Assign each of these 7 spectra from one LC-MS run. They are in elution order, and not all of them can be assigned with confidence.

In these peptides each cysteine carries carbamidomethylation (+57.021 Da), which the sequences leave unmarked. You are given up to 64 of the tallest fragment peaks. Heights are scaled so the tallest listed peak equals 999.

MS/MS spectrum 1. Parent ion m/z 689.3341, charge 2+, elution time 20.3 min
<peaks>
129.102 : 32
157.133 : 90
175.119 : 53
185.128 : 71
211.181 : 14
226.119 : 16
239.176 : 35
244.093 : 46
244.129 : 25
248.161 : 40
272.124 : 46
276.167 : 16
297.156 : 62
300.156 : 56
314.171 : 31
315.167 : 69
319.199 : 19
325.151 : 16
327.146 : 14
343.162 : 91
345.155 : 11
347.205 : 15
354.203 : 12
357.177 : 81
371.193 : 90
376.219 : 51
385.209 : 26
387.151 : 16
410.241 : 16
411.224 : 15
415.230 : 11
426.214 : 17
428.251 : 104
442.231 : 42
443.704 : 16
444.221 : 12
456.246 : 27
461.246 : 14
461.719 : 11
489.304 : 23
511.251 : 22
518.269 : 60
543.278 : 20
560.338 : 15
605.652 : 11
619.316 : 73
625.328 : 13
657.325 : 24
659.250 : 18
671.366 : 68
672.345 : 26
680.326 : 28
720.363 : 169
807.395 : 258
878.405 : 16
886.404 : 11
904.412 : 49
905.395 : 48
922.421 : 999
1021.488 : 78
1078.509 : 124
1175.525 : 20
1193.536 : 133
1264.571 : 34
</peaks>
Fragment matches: none made
Candidate: no peptide assigned

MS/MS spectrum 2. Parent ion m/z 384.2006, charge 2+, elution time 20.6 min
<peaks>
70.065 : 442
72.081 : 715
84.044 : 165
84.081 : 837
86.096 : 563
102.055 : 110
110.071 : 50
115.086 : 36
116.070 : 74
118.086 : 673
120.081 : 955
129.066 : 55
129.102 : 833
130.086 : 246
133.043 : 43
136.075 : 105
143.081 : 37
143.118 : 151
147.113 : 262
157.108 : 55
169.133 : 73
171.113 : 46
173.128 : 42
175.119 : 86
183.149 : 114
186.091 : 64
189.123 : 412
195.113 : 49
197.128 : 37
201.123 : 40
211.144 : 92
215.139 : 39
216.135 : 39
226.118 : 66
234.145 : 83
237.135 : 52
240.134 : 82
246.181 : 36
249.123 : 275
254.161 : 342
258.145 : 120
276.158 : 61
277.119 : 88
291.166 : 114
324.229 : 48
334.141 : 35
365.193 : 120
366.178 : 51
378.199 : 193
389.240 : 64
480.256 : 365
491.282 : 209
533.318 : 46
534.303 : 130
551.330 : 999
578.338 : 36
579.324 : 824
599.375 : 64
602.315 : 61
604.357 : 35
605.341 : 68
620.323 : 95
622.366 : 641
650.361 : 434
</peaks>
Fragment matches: 84.044 immonium E-H2O | 84.081 immonium K-NH3 | 86.096 immonium L/I | 102.055 immonium E | 120.081 immonium F | 129.102 y1-H2O | 130.086 y1-NH3 | 147.113 y1 | 216.135 y2-H2O | 234.145 y2 | 240.134 internal LSG-H2O | 249.123 a2 | 258.145 internal LSG | 277.119 b2 | 291.166 y3 | 378.199 y4 | 491.282 y5 | 602.315 y6-H2O | 620.323 y6
Candidate: FELSGSK
Reliability: 95%
Explained intensity: 40%

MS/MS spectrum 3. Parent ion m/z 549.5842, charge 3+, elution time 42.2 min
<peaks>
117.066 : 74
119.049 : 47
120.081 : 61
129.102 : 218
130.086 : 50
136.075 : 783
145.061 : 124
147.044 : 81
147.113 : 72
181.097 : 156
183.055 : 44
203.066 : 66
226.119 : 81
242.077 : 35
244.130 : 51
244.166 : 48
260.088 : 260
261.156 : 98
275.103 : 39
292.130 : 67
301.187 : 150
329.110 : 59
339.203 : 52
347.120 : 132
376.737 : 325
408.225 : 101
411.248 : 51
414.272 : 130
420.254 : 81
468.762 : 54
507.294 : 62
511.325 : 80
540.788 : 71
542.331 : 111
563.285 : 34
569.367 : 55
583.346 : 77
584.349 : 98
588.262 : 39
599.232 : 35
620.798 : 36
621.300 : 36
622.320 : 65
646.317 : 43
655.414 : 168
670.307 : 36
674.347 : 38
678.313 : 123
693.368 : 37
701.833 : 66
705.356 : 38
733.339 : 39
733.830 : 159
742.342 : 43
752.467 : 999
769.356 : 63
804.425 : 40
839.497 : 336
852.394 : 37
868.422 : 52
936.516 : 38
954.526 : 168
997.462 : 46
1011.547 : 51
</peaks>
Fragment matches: none made
Candidate: not identified
Seems to contain ions of: YQNDKEVM(+15.99)DVFNK, 3+, precursor 549.26. Ions: 147.113 y1 | 261.156 y2 | 292.130 b2 | 408.225 y3 | 507.294 y4 | 622.320 y5 | 769.356 y6 | 868.422 y7 | 997.462 y8

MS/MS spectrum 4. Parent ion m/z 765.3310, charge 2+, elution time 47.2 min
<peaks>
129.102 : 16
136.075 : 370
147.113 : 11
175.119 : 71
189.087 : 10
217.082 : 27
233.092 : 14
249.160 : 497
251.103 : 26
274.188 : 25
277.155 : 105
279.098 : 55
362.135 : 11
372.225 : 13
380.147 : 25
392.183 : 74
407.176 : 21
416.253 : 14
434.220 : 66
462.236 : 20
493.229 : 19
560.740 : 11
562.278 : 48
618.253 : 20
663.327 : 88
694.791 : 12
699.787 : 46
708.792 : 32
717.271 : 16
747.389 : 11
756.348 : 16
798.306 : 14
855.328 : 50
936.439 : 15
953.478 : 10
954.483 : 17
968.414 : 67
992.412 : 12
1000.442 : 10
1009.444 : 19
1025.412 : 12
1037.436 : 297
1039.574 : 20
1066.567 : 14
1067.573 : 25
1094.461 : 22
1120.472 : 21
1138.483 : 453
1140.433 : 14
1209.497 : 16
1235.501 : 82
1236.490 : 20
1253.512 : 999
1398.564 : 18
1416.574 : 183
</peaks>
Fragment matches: none made
Candidate: unassigned

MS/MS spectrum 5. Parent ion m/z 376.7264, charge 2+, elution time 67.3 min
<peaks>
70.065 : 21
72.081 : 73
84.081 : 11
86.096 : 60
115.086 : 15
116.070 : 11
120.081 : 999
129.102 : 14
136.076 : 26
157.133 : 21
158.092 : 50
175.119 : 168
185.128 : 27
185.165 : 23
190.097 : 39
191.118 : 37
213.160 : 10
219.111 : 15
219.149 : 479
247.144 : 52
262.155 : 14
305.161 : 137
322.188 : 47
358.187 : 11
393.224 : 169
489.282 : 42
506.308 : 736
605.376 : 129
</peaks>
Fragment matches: none made
Candidate: unknown

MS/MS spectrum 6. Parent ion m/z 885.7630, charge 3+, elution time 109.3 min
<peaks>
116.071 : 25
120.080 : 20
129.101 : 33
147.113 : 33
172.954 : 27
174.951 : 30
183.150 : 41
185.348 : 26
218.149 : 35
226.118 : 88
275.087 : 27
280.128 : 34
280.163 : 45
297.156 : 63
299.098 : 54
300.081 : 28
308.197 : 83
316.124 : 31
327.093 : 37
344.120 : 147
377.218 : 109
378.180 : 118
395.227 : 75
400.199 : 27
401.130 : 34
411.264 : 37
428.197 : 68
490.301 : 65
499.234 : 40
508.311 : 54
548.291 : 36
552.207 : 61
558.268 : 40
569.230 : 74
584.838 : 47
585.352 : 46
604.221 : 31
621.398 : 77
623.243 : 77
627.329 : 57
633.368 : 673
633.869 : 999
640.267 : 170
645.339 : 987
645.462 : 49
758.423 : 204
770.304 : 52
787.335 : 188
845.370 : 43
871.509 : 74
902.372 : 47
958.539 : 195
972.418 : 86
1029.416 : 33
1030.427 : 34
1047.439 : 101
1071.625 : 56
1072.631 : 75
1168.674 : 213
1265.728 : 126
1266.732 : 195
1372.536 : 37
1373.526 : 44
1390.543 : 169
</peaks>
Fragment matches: none made
Candidate: no confident match

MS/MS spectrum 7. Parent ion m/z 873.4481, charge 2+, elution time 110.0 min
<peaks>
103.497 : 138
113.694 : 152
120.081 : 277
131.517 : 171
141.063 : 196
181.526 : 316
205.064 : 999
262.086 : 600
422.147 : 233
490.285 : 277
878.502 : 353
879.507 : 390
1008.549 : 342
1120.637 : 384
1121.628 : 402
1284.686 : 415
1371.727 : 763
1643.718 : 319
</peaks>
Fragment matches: 120.081 immonium F | 205.064 b2 | 262.086 b3 | 490.285 y4 | 878.502 y7 | 879.507 y7 13C | 1120.637 y9
Candidate: M(+15.99)GGLSYLEFLQTLEK as its M+1 isotope
Reliability: 85%
Explained intensity: 49%

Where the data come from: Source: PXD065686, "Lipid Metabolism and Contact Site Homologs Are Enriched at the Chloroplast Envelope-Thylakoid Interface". Derived from Lathyrus oleraceus. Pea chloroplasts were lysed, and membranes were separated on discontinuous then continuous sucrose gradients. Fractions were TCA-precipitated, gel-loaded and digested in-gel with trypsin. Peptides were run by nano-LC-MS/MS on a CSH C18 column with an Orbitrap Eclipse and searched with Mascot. Conditions of this sample: material: chloroplast membrane fraction; extract: sucrose gradient membrane fraction, in-gel tryptic digest. The digesting enzyme was trypsin. Data acquired on Orbitrap Eclipse.